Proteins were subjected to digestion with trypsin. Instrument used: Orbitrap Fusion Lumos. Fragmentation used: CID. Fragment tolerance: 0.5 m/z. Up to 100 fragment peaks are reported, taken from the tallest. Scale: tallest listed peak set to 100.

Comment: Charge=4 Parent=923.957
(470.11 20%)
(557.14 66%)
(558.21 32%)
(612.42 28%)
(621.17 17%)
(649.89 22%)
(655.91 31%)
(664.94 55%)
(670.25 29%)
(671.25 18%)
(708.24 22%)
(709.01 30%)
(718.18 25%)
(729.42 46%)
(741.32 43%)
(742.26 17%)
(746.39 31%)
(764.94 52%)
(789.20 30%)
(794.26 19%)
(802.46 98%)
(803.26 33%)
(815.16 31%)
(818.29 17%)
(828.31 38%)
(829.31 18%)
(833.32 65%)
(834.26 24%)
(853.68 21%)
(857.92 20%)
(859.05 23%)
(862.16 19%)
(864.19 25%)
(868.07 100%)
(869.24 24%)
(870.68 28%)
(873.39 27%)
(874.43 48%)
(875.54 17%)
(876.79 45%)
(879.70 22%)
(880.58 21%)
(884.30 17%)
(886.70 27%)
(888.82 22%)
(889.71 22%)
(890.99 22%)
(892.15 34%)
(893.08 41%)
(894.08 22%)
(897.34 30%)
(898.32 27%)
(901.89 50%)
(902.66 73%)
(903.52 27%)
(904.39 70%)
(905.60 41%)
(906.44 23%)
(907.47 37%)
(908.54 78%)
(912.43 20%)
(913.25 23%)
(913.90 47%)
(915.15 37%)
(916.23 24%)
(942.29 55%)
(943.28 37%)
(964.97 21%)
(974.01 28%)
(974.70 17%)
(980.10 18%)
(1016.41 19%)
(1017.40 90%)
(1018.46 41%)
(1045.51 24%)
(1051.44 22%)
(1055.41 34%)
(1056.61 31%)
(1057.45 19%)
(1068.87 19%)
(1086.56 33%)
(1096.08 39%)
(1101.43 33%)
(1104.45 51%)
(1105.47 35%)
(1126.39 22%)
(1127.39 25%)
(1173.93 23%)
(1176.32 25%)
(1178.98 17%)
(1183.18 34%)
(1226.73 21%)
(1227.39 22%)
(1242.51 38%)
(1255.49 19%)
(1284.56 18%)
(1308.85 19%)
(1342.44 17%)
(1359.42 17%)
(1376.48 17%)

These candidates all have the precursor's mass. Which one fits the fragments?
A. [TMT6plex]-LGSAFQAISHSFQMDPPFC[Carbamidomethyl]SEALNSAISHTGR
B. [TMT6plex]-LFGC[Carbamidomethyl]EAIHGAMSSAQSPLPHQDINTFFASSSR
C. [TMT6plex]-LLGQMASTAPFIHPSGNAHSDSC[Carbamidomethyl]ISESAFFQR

Final answer: A, [TMT6plex]-LGSAFQAISHSFQMDPPFC[Carbamidomethyl]SEALNSAISHTGR. Matched b and y ions per candidate: 33 for A, 12 for B and 10 for C.

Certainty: 99%
Assigned peaks: y4 at 470.11 | y5 +S at 557.14 | y6 +I at 670.25 | y7 +A at 741.32 | y8 +S at 828.31 | y9 +N at 942.29 | y10 +L at 1055.41 | y11 +A at 1126.39 | y12 +E at 1255.49 | y13 +S at 1342.44 | y18++ at 980.10 | y19++ +M at 1045.51 | y21++ +FQ at 1183.18 | y21+++ at 789.20 | y22++ +S at 1226.73 | b6 at 833.32 | b7 +A at 904.39 | b8 +I at 1017.40 | b9 +S at 1104.45 | b10++ +H at 621.17 | b11++ +S at 664.94 | b13++ +FQ at 802.46 | b16++ +MDP at 974.01 | b18++ +PF at 1096.08 | b23++ at 1376.48 | b16-H2O++ at 964.97 | y7 isotope at 742.26 | y8 isotope at 829.31 | b6 isotope at 834.26 | y9 isotope at 943.28 | b8 isotope at 1018.46 | b9 isotope at 1105.47